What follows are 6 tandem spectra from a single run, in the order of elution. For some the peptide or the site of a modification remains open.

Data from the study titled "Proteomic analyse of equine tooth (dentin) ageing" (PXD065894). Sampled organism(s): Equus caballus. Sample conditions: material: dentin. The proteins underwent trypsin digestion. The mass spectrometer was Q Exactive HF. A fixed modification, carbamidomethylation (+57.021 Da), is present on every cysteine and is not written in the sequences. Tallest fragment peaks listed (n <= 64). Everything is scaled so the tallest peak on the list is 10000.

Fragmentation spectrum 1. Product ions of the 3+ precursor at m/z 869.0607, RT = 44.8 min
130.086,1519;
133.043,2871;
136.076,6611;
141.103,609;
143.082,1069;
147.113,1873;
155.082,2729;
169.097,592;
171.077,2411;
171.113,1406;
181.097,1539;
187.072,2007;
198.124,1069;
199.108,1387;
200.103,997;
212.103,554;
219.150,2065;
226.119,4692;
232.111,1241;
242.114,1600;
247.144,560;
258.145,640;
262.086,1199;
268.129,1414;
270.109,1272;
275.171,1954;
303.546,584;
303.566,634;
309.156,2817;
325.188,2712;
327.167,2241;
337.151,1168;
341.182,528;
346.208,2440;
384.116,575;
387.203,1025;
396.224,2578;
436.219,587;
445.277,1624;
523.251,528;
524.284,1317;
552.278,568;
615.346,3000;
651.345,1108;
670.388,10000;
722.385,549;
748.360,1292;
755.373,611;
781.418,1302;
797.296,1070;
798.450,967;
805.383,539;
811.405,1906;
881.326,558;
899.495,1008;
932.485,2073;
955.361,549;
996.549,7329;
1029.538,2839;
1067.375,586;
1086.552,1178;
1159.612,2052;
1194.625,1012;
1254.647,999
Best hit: VFCNM[+15.9949]ETGETCVYPTQPQVAQK as its M+2 isotope, probability 99%
Calculated monoisotopic mass: 2602.1502 Da
From protein: Collagen type I alpha 1 chain (COL1A1, A0A9L0RB71)
Order not shown by the fragments: V1-F2, C3-E6, T7-G8, E9-V12, P17-Q18
Annotation: y1+ +K 147.113 | y2+ +Q 275.171 | y3+ +A 346.208 | y4+ +V 445.277 | y6+ +PQ 670.388 | y7+ +Q 798.450 | y8+ +T 899.495 | y9+ +P 996.549 | y10+ +Y 1159.612 | b2+ +VF 247.144 | b6+ 797.296 | b8+ +TG 955.361 | y1-NH3+ 130.086 | y2-NH3+ 258.145 | y7-NH3+ 781.418 | b9-NH3+ 1067.375 | a2+ 219.150 | internal VA 171.113 | internal PT-H2O 181.097 | internal GE 187.072 | internal QP-CO 198.124 | internal PT 199.108 | internal AQ 200.103 | internal QP 226.119 | internal NM[+15.9949] 262.086 | internal PTQ-H2O 309.156 | internal PQV 325.188 | internal PTQ 327.167 | internal PQVA 396.224 | internal PQVAQ 524.284 | internal PTQPQ 552.278 | internal PTQPQV 651.345 | imm. C(cam) 133.043 | imm. Y 136.076

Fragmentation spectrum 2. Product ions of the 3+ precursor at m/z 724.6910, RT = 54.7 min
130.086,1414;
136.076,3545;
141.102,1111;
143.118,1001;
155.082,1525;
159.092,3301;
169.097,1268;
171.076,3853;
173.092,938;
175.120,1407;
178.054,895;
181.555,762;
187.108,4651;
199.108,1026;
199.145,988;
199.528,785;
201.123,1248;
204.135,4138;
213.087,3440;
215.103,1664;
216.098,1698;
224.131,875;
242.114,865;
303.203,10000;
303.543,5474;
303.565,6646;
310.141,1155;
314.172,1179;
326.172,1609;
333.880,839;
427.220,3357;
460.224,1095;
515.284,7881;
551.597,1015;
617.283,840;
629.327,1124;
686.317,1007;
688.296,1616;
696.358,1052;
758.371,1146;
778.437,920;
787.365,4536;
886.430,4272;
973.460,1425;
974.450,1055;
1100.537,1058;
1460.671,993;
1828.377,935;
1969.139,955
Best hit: no peptide assigned

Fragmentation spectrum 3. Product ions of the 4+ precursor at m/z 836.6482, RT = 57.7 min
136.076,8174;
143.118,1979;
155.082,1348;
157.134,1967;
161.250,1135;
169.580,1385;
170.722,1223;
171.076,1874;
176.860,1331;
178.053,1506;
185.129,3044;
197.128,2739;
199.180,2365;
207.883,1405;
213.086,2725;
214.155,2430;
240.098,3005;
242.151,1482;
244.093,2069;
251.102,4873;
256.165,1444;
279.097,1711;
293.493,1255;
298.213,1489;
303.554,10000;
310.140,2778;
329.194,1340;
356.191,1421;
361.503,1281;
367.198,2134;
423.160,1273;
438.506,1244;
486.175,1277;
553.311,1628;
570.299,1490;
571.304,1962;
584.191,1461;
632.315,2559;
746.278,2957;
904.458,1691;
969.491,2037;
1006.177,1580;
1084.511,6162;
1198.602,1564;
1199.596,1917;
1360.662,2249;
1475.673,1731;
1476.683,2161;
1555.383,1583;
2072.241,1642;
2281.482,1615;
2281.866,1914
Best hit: QLNCDDPETEQAALLAVDYIN[+0.9840]SHIHQGYK, probability 90%
Calculated monoisotopic mass: 3342.5463 Da
From protein: Alpha-2-HS-glycoprotein (AHSG, A0A5F5Q0V8)
Order not shown by the fragments: Q1-L2, C4-D6, P7-V17, Y19-I20, S22-I24, H25-Q26, G27-K29
Annotation: y3+ +GYK 367.198 | y5+ +HQ 632.315 | y8+ +SHI 969.491 | y9+ +N[+0.9840] 1084.511 | y11+ +YI 1360.662 | y12+ +D 1475.673 | b2+ +QL 242.151 | b3+ +N 356.191 | b6+ +CDD 746.278 | a2+ 214.155 | internal AAL 256.165 | internal ALL 298.213 | imm. Y 136.076 | y12+ isotope 1476.683

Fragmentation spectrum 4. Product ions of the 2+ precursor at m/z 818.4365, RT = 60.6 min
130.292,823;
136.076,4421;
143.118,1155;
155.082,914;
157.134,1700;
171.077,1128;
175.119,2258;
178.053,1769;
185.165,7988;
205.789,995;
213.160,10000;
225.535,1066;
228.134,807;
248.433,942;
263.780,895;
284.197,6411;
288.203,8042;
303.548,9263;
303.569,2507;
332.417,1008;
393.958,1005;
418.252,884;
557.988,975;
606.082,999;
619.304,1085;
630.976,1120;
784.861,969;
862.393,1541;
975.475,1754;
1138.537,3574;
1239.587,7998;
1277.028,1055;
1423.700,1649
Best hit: VLAITYLNESQ[+0.9840]DLR, probability 90% / VLAITYLN[+0.9840]ESQDLR, probability 5%
Calculated monoisotopic mass: 1634.8516 Da
From protein: Histidine-rich glycoprotein (hrg, A0A915VF08)
Order not shown by the fragments: V1-L2, N8-E9, S10-D12
Annotation under the best match: y1+ +R 175.119 | y2+ +L 288.203 | y5+ +SQ[+0.9840]D 619.304 | y7+ +NE 862.393 | y8+ +L 975.475 | y9+ +Y 1138.537 | y10+ +T 1239.587 | y12+ +AI 1423.700 | b2+ +VL 213.160 | b3+ +A 284.197 | a2+ 185.165 | internal LN 228.134 | imm. Y 136.076

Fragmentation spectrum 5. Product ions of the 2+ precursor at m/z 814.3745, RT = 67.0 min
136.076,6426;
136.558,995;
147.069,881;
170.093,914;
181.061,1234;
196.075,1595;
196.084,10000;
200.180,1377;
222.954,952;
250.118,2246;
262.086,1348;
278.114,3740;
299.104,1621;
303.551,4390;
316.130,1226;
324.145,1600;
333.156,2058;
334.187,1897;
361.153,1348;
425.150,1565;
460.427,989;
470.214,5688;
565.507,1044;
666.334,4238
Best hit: NYNM[+15.9949]YIFPVHWQ, probability 75%
Annotation: y2+ +WQ 333.156 | y3+ +H 470.214 | y5+ +PV 666.334 | b2+ +NY 278.114 | y2-NH3+ 316.130 | a2+ 250.118 | internal NM[+15.9949] 262.086 | internal HW 324.145 | internal PVH 334.187 | internal YNM[+15.9949] 425.150 | imm. Y 136.076

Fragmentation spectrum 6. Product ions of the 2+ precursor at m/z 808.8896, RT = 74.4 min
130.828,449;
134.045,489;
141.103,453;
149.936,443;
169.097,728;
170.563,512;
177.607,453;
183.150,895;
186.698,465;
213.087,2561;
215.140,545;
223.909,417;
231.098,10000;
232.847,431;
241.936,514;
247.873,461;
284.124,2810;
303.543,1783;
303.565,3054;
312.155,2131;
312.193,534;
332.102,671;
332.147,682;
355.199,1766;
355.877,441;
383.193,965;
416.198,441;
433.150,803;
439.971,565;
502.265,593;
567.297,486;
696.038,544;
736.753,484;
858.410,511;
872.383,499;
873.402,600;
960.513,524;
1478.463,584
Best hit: APDVFPLTICGNTPD, probability 85%
Calculated monoisotopic mass: 1615.7552 Da
From protein: Immunoglobulin heavy constant mu (IGHM, H9GZQ9)
Order not shown by the fragments: A1-P2, F5-N12
Annotation: y1+ +D 134.045 | y2+ +P 231.098 | y3+ +T 332.147 | b2+ +AP 169.097 | b3+ +D 284.124 | b4+ +V 383.193 | y2-H2O+ 213.087 | a2+ 141.103 | a4+ 355.199 | internal LT 215.140 | internal PDV 312.155 | internal PLT 312.193 | internal CGN 332.102 | internal CGNT 433.150